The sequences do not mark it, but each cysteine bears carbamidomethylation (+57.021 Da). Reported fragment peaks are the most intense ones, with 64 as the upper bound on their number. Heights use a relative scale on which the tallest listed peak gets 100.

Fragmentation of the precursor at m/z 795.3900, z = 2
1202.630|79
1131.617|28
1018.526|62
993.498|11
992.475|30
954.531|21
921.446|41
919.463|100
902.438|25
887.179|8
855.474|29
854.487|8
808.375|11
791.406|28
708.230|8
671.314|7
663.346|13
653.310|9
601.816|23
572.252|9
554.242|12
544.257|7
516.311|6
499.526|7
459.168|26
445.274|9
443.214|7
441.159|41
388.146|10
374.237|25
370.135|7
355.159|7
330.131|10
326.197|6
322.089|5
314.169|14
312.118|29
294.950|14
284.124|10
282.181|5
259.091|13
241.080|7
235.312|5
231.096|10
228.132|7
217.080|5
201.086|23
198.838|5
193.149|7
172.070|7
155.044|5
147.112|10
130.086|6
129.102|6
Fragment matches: 147.112 is y1 +K, 374.237 is y3 +NI, 445.274 is y4 +A, 516.311 is y5 +A, 663.346 is y6 +M(+15.99), 791.406 is y7 +Q, 919.463 is y8 +Q, 1018.526 is y9 +V, 1131.617 is y10 +L, 259.091 is b2 +EE, 330.131 is b3 +A, 459.168 is b4 +E, 572.252 is b5 +L, 671.314 is b6 +V, 129.102 is y1-H2O, 130.086 is y1-NH3, 902.438 is y8-NH3, 954.531 is y9-CH4SO, 241.080 is b2-H2O, 312.118 is b3-H2O, 441.159 is b4-H2O, 554.242 is b5-H2O, 653.310 is b6-H2O, 231.096 is a2, 544.257 is a5, 201.086 is internal-EA, 228.132 is internal-VQ, 314.169 is internal-AEL, 443.214 is internal-EAEL
Top hit: EEAELVQQM(+15.99)AANIK
Assignment confidence: 0.90
Mods: oxidation on M9 | Formula: C66H112N18O25S | Theoretical neutral mass: 1588.7767 Da | Bond coverage: 11 of 13 | Organism: Homo sapiens | Neutral mass: 1588.765 Da | Residues whose order the peaks leave open: N12-I13

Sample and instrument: The sample was sourced from Homo sapiens. Protease: trypsin. Peptides were fragmented with HCD.